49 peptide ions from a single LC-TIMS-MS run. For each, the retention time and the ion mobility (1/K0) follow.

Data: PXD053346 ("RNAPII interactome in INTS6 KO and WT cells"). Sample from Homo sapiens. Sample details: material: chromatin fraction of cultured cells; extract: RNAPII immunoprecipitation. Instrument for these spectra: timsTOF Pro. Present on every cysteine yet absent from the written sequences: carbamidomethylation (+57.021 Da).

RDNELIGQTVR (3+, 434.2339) RT 13.7 min; 1/K0 = 0.743
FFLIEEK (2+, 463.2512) RT 29.2 min; 1/K0 = 0.820
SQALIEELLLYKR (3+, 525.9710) RT 35.7 min; 1/K0 = 0.793
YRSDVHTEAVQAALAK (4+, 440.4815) RT 15.5 min; 1/K0 = 0.748
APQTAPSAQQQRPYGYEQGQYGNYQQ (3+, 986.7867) RT 17.6 min; 1/K0 = 0.966
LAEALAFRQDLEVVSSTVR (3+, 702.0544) RT 34.9 min; 1/K0 = 0.938
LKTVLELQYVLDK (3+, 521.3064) RT 32.5 min; 1/K0 = 0.780
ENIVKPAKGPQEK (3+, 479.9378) RT 7.0 min; 1/K0 = 0.755
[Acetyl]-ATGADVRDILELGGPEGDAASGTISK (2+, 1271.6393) RT 37.3 min; 1/K0 = 1.324
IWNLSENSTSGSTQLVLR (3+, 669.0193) RT 31.5 min; 1/K0 = 0.951
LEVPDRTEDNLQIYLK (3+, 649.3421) RT 28.6 min; 1/K0 = 0.836
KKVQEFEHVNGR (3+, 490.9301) RT 7.1 min; 1/K0 = 0.757
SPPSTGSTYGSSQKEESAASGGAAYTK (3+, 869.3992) RT 11.9 min; 1/K0 = 0.940
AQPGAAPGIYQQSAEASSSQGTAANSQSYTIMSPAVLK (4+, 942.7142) RT 31.1 min; 1/K0 = 1.101
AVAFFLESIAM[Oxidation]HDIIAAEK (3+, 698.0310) RT 42.0 min; 1/K0 = 0.846
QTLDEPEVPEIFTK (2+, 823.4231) RT 31.9 min; 1/K0 = 1.042
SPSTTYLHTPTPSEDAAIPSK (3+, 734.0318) RT 20.3 min; 1/K0 = 0.890
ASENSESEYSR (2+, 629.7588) RT 6.7 min; 1/K0 = 0.890
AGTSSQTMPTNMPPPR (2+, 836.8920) RT 15.7 min; 1/K0 = 1.020
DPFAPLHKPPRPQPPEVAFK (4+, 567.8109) RT 23.4 min; 1/K0 = 0.890
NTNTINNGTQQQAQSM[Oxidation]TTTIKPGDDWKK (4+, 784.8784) RT 14.5 min; 1/K0 = 0.933
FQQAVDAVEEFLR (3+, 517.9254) RT 39.2 min; 1/K0 = 0.793
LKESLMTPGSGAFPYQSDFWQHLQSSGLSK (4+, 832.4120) RT 35.9 min; 1/K0 = 0.955
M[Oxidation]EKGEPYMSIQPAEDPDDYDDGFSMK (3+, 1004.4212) RT 28.6 min; 1/K0 = 0.980
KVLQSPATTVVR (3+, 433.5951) RT 13.8 min; 1/K0 = 0.765
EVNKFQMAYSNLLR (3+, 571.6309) RT 29.0 min; 1/K0 = 0.857
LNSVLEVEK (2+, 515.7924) RT 19.1 min; 1/K0 = 0.825
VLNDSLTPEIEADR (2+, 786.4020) RT 24.4 min; 1/K0 = 1.010
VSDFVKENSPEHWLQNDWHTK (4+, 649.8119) RT 26.2 min; 1/K0 = 0.859
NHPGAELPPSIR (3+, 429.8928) RT 15.3 min; 1/K0 = 0.712
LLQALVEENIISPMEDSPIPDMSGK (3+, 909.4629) RT 42.5 min; 1/K0 = 0.989
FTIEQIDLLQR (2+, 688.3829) RT 35.4 min; 1/K0 = 0.962
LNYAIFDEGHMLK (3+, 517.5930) RT 29.1 min; 1/K0 = 0.824
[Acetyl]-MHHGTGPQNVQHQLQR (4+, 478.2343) RT 10.7 min; 1/K0 = 0.776
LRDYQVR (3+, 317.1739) RT 8.7 min; 1/K0 = 0.664
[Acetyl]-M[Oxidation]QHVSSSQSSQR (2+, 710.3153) RT 5.5 min; 1/K0 = 0.933
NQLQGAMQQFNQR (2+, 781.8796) RT 21.8 min; 1/K0 = 1.009
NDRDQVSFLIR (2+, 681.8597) RT 23.8 min; 1/K0 = 0.955
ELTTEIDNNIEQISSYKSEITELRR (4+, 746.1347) RT 33.7 min; 1/K0 = 0.939
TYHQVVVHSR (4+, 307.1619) RT 6.7 min; 1/K0 = 0.664
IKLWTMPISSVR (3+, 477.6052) RT 30.7 min; 1/K0 = 0.747
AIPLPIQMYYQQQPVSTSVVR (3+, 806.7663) RT 38.5 min; 1/K0 = 0.937
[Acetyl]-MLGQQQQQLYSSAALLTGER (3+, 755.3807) RT 42.1 min; 1/K0 = 0.994
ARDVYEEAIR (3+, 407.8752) RT 13.8 min; 1/K0 = 0.698
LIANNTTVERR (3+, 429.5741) RT 9.6 min; 1/K0 = 0.720
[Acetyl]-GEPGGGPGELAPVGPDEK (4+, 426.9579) RT 10.5 min; 1/K0 = 0.752
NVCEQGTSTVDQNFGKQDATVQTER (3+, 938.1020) RT 16.7 min; 1/K0 = 0.961
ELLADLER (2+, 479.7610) RT 25.0 min; 1/K0 = 0.849
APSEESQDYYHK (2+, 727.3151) RT 9.2 min; 1/K0 = 0.962